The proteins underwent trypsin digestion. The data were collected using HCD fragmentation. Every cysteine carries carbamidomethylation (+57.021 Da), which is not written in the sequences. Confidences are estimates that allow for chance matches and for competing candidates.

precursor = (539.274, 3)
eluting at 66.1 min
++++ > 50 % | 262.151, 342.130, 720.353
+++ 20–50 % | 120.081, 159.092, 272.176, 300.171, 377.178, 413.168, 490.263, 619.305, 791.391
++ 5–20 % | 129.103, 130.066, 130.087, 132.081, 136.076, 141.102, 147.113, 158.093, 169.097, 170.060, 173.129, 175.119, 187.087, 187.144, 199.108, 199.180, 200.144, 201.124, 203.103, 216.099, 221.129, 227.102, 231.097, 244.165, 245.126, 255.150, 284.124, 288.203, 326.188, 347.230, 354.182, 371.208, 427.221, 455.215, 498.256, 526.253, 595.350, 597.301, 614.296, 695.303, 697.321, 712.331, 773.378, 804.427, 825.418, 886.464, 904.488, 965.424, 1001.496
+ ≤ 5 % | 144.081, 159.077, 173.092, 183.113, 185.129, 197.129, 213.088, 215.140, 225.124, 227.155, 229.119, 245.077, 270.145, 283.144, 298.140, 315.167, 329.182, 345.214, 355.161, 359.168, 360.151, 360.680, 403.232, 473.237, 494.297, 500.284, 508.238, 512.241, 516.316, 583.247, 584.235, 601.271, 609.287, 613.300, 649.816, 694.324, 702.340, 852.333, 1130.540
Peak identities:
- 175.119: y1 +R
- 262.151: y2 +S
- 377.178: y3 +D
- 490.263: y4 +L
- 619.305: y5 +E
- 720.353: y6 +T
- 360.680: y6 2+
- 791.391: y7 +A
- 300.171: b2 +WL
- 371.208: b3 +A
- 597.301: b5 +PE
- 712.331: b6 +D
- 825.418: b7 +L
- 158.093: y1-NH3
- 245.126: y2-NH3
- 359.168: y3-H2O
- 360.151: y3-NH3
- 473.237: y4-NH3
- 702.340: y6-H2O
- 773.378: y7-H2O
- 886.464: y8-H2O
- 1001.496: y9-H2O
- 1130.540: y10-H2O
- 614.296: y11-H2O 2+
- 649.816: y12-H2O 2+
- 694.324: b6-H2O
- 272.176: a2
- 141.102: int. AP-CO
- 169.097: int. AP
- 173.092: int. AT
- 185.129: int. LA
- 199.108: int. PE-CO
- 201.124: int. DL-CO
- 203.103: int. TE-CO
- 213.088: int. TE-H2O
- 227.102: int. PE
- 229.119: int. DL
- 231.097: int. TE
- 245.077: int. ED
- 298.140: int. APE
- 342.130: int. PED
- 413.168: int. APED
- 455.215: int. PEDL
- 526.253: int. PEDLA
- 159.092: imm(W)
Matches:
* WLAPEDLATELDSR (99%)
PTMs: none
Elemental formula: C71H110N18O25
Theoretical neutral mass: 1614.7890 Da
Share of listed intensity explained: 66%
Bonds covered: 11 of 13
Precursor neutral mass: 1614.800 Da
Peptide ends: one end was not made by the enzyme